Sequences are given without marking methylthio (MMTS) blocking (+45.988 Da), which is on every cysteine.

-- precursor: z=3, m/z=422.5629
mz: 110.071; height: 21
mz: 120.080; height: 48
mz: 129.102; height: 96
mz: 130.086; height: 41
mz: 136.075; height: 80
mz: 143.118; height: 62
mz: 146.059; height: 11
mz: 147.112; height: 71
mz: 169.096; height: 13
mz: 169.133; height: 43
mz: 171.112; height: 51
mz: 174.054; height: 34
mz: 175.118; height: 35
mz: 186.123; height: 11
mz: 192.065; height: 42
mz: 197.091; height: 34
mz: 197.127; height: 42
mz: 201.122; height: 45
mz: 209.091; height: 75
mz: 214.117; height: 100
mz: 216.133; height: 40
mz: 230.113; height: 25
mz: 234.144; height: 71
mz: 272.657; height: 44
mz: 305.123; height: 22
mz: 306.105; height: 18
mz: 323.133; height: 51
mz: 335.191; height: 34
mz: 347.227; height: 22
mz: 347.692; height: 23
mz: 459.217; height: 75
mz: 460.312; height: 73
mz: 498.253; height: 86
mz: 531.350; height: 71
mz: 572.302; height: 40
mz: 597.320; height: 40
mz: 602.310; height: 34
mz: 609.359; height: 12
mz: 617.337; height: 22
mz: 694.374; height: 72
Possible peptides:
- SKQDIPVYTSK	0.99
Calculated mass: 1264.6663 Da
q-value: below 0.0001
Protein match: tRNA (guanosine(18)-2'-O)-methyltransferase (TRM3, Q07527)
Taxon: Saccharomyces cerevisiae
Precursor neutral mass: 1264.667 Da
Identified fragments: y1+ at 147.112, y2+ at 234.144, y3+ at 335.191, y4+ at 498.253, y5+ at 597.320, y6+ at 694.374, y6++ at 347.692, b2+ at 216.133, b4+ at 459.217, b4++ at 230.113, b5+ at 572.302, y1-H2O+ at 129.102, y1-NH3+ at 130.086, imm Y at 136.075

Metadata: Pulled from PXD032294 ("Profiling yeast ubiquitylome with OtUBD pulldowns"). Organism: Saccharomyces cerevisiae. Experimental condition: material: whole cell lysate, affinity pulldown eluate; medium: YPD; time: mid-exponential phase. Peptides were generated by digestion with trypsin. The spectra were recorded on Q Exactive.